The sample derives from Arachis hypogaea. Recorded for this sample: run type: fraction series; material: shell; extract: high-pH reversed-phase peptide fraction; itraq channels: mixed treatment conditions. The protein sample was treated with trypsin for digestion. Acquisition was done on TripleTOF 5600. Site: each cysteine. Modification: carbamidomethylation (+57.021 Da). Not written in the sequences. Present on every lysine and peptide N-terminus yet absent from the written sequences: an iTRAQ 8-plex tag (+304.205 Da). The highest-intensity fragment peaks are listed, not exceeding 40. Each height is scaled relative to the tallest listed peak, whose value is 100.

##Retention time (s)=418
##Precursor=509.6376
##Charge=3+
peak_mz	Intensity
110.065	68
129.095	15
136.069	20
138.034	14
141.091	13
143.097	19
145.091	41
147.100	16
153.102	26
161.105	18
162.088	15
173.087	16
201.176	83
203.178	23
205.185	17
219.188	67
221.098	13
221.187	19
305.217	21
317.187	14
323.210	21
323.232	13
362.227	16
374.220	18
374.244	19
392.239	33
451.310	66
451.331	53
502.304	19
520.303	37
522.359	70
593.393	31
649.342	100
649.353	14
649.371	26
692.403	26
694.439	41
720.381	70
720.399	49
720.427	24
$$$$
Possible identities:
1. SQEAITAAK, probability 0.99
PTMs: only the fixed ones | Molecular formula: C52[13C]14H115N17[15N]2O21 | Calculated mass: 1525.8925 Da | Bonds covered: 8 of 8 | Protein: glutamate-1-semialdehyde 2,1-aminomutase (Ahy_A03g016588, A0A445E3R9) | Protein's organism: Arachis hypogaea
Ions assigned: b1 392.239 | y1 451.310 | b2 520.303 | y2 522.359 | y3 593.393 | b3 649.342 | y4 694.439 | b4 720.381